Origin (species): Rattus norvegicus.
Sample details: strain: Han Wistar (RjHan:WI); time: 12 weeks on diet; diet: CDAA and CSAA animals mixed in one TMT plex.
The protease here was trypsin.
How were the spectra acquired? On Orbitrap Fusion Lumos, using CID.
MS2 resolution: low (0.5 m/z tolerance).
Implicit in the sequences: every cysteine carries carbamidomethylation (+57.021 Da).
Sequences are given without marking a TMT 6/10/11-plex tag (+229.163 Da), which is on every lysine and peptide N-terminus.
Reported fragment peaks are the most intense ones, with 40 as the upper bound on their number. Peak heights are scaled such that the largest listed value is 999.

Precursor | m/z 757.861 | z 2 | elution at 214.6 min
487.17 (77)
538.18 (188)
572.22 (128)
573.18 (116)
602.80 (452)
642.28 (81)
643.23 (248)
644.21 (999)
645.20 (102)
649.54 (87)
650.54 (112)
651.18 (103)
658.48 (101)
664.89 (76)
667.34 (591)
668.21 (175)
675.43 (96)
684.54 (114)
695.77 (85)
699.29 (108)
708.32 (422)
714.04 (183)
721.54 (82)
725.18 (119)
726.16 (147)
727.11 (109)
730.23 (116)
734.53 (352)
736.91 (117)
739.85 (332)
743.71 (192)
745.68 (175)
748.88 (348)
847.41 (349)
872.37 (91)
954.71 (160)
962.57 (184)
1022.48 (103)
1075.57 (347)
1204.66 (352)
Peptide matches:
  NADGFIDLEEY [almost certain, 99%]
Mods: only the fixed ones | Formula: C65[13C]4H100N13[15N]O24 | Theoretical neutral mass: 1513.7139 Da | Matched intensity: 23% | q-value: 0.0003 | From protein: Calumenin (Calu, O35783) | Neutral mass: 1513.707 Da | Peptide ends: one end was not made by the enzyme
Assigned peaks: 734.53 is b5, 748.88 is prec-H2O²⁺, 847.41 is b6, 962.57 is b7, 1075.57 is b8, 1204.66 is b9